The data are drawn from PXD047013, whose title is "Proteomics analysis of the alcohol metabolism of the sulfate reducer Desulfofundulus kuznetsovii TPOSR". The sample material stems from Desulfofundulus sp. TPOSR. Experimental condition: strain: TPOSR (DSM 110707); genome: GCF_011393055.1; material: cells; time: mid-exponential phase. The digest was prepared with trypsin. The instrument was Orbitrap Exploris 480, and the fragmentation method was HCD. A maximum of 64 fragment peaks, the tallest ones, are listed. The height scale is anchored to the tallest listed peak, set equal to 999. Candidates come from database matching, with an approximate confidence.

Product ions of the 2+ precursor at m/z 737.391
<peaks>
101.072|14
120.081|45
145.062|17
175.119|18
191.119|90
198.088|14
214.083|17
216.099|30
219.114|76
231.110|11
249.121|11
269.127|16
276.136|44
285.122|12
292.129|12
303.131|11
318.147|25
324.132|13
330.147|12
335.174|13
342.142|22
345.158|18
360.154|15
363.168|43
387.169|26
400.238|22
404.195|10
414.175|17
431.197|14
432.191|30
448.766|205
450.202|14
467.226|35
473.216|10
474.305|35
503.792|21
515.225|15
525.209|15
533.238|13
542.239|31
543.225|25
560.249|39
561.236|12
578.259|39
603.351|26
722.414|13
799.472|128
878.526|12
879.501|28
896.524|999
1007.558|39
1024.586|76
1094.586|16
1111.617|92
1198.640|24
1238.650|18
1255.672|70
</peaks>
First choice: AFGSSQPPVETVVR
Conf.: firm, 99%
PTMs: none
Chemical formula: C65H104N18O21
Bond coverage: 9 of 13
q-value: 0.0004
Precursor neutral mass: 1472.767 Da
Cleavage: one end was not made by the enzyme
Order taken from the database: A1-F2, P8-V9, T11-V13
Matched peaks: y1 (175.119) | y4 (474.305) | y5 (603.351) | y7 (799.472) | y7 2+ (400.238) | y8 (896.524) | y8 2+ (448.766) | y9 (1024.586) | y10 (1111.617) | y11 (1198.640) | y12 (1255.672) | b2 (219.114) | b3 (276.136) | b4 (363.168) | b5 (450.202) | b6 (578.259) | y8-NH3 (879.501) | y9-NH3 (1007.558) | y9-H2O 2+ (503.792) | y10-NH3 (1094.586) | y12-NH3 (1238.650) | b4-H2O (345.158) | b5-H2O (432.191) | b6-H2O (560.249) | b6-NH3 (561.236) | a2 (191.119) | a4 (335.174) | int. GS (145.062) | int. SQ-H2O (198.088) | int. SQ (216.099) | int. SSQ-H2O (285.122) | int. FGS (292.129) | int. SSQ (303.131) | int. GSSQ (360.154) | imm(Q) (101.072) | imm(F) (120.081)